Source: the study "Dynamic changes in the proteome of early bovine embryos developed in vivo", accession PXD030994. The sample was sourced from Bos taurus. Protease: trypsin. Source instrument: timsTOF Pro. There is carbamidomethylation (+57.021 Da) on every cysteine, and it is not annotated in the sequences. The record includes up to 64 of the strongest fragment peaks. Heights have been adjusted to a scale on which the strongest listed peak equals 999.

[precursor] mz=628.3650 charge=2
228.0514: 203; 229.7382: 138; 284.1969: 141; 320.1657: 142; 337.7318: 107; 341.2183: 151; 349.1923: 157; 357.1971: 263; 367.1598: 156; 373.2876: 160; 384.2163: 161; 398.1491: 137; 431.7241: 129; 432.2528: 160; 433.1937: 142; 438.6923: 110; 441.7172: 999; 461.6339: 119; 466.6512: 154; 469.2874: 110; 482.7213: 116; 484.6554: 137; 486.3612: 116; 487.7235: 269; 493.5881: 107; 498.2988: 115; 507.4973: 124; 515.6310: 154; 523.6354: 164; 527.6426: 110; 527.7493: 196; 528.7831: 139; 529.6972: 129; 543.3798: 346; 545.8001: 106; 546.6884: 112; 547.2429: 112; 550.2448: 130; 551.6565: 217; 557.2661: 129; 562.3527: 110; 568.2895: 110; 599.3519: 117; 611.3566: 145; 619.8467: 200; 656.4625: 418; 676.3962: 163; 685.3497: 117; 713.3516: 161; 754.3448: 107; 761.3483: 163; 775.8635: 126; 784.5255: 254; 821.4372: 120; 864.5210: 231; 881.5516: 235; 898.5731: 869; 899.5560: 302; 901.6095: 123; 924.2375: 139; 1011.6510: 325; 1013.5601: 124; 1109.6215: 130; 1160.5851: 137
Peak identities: 373.2876 (y3), 486.3612 (y4), 543.3798 (y5), 656.4625 (y6), 784.5255 (y7), 898.5731 (y8), 1011.6510 (y9), 713.3516 (b6), 1109.6215 (b10), 881.5516 (y8-NH3), 685.3497 (a6), 619.8467 (parent-NH3^2), 284.1969 (internal LGL)
Putative IDs: {"DEINQLGLLLK": "confident, 99%"}
PTMs: none
Chemical formula: C56H98N14O18
Theoretical neutral mass: 1254.7184 Da
Error: -2.3 ppm
Explained intensity: 29%
Backbone bonds with an ion: 8 of 10
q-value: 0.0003
Order not fixed by the main ion series: D1-E2